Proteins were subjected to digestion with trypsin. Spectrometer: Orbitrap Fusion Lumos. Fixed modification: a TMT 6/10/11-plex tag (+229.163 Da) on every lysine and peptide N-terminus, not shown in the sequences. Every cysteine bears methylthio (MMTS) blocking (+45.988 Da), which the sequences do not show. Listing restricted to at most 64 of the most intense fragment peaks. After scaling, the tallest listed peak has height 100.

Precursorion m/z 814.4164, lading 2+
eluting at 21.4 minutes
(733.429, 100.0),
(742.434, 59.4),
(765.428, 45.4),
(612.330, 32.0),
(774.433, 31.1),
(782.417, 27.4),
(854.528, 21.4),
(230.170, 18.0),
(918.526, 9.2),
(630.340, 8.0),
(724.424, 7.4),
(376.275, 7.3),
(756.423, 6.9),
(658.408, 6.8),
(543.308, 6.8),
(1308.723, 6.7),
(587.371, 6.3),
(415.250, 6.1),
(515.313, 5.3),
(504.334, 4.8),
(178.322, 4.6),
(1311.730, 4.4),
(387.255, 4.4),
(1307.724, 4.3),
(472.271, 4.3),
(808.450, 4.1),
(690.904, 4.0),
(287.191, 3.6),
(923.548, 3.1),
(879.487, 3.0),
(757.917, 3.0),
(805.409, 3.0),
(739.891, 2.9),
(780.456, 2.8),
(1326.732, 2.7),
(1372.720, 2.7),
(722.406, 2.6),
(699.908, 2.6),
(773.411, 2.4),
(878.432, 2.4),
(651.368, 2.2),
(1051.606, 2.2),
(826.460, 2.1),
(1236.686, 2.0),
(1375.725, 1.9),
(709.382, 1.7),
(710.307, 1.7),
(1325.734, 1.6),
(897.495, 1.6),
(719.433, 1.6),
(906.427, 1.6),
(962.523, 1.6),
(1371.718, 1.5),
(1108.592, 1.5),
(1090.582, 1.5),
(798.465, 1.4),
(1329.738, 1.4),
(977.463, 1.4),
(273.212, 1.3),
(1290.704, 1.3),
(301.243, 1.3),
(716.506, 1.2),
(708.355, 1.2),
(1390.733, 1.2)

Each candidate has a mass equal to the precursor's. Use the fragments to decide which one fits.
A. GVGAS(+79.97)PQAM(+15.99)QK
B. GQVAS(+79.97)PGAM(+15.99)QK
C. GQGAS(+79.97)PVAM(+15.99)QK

Option C: GQGAS(+79.97)PVAM(+15.99)QK.

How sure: 99%
Labelled peaks:
y1: 376.275
y2: 504.334
y3: 651.368
y4: 722.406
y6: 918.526
b1: 287.191
b2: 415.250
b3: 472.271
b4: 543.308
b5: 710.307
b7: 906.427
b8: 977.463
y3-CH4SO: 587.371
y4-CH4SO: 658.408
y6-CH4SO: 854.528
b5-H3PO4: 612.330
b6-H3PO4: 709.382
b7-H3PO4: 808.450
b8-H3PO4: 879.487
a2: 387.255
a4: 515.313
a7: 878.432
precursor-H3PO4++: 765.428
precursor-CH4SO++: 782.417
precursor-H2O++: 805.409
cleaved tag: 230.170